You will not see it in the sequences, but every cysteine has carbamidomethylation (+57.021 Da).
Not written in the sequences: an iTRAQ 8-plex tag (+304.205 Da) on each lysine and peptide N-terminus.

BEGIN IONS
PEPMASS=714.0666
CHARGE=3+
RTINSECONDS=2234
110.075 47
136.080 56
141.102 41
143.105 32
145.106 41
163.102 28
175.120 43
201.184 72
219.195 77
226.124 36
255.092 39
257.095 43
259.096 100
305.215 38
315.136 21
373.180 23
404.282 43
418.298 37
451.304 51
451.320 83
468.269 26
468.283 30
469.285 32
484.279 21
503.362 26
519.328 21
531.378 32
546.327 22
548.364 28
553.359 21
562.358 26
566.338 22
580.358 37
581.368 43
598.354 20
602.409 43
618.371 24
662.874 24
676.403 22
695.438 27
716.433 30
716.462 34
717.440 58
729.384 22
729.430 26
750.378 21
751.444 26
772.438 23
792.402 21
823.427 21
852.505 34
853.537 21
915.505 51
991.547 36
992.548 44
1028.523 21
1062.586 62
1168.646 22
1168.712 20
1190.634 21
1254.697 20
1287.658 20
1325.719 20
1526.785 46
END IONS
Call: LLANHPQFGVALLTADR, 90%
Theoretical neutral mass: 2139.2107 Da
Intensity explained: 15%
Observed mass: 2139.178 Da
Residues the ladder does not order: F8-D16
Ion assignments:
175.120: y1
305.215: intact tag
418.298: b1
531.378: b2
602.409: b3
716.462: b4
853.537: b5
1062.586: y10
1190.634: y11

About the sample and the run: The origin of the sample is Arachis hypogaea. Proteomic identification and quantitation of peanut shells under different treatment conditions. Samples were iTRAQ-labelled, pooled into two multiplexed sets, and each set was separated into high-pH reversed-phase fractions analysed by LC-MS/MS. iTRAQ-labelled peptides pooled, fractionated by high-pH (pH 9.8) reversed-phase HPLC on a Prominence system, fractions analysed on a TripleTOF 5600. Digested with trypsin. Acquisition was done on TripleTOF 5600.